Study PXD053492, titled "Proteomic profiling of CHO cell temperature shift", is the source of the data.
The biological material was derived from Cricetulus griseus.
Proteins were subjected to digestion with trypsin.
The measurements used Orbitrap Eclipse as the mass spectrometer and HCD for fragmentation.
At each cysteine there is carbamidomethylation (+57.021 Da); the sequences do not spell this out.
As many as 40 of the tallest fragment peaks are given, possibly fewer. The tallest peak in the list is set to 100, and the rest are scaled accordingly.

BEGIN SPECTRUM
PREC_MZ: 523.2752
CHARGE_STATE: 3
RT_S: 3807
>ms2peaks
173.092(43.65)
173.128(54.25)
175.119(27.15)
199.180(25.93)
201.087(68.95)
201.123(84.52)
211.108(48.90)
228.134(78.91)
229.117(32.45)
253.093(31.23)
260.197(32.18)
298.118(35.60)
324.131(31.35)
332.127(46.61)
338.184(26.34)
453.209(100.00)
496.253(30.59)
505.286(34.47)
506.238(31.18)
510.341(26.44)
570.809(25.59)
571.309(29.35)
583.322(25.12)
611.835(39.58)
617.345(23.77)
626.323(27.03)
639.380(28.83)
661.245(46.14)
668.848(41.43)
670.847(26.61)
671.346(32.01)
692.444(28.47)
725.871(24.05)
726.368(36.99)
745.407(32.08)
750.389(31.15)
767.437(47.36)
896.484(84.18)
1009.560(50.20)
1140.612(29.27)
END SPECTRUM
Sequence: VQAEMLEQEHLIK - 99%
PTMs: none | Explained intensity: 44% | Neutral mass: 1566.804 Da | Residues whose order the peaks leave open: V1-Q2, A3-E4, H10-L11, I12-K13
Peak identities: b2-NH3 = 211.108; b2 = 228.134; y2 = 260.197; int(AEM) = 332.127; y8++ = 505.286; y4 = 510.341; y9++ = 570.809; y9++ M+1 = 571.309; y10-H2O++ = 626.323; y5 = 639.380; y11++ = 670.847; y11++ M+1 = 671.346; y12-H2O++ = 725.871; y12-NH3++ = 726.368; y6 = 767.437; y7 = 896.484; y8 = 1009.560; y9 = 1140.612